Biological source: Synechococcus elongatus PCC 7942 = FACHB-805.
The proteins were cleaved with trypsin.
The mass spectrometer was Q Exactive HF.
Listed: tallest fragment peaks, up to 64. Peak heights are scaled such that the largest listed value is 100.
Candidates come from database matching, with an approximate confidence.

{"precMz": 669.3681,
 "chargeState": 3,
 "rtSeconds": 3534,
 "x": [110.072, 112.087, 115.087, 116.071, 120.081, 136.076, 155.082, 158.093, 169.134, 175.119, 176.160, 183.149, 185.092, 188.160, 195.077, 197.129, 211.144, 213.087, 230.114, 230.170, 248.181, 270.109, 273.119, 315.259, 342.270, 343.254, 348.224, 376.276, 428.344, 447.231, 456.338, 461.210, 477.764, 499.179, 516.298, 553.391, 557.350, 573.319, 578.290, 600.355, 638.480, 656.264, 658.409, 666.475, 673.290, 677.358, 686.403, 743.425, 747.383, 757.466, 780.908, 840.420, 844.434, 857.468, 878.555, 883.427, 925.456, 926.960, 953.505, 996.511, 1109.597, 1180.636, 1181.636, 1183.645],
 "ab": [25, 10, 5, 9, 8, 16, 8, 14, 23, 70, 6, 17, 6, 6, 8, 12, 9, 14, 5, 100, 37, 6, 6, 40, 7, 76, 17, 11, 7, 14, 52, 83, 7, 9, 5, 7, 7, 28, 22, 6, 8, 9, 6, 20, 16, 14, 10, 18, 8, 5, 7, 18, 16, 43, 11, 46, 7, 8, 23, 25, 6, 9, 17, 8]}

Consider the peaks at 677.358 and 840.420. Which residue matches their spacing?
Spacing 163.062 -> tyrosine (Y), residue mass 163.063.

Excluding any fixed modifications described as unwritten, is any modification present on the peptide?
Yes, a TMT 6/10/11-plex tag on the N-terminus.

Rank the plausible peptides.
{"[+229.1629]-AGASGIGNPVLYVGSTTGR": "firm"}

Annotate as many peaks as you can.
imm. R-NH3 (112.087), imm. Y (136.076), y1-NH3 (158.093), y1 (175.119), tag ion (230.170), internal-GASG (273.119), b4 (516.298), b5 (573.319), y6 (578.290), a6 (658.409), y7 (677.358), b6 (686.403), b7 (743.425), y16-NH3++ (780.908), y8 (840.420), y18-H2O++ (844.434), b8 (857.468), y9 (953.505)
Probable co-eluting peptide: [+229.1629]-ILPIPDGNDR (2+, m/z 669.88): b2 (456.338), y4 (461.210), b3 (553.391), b4 (666.475), y6 (673.290), b6 (878.555), y8 (883.427), y9 (996.511)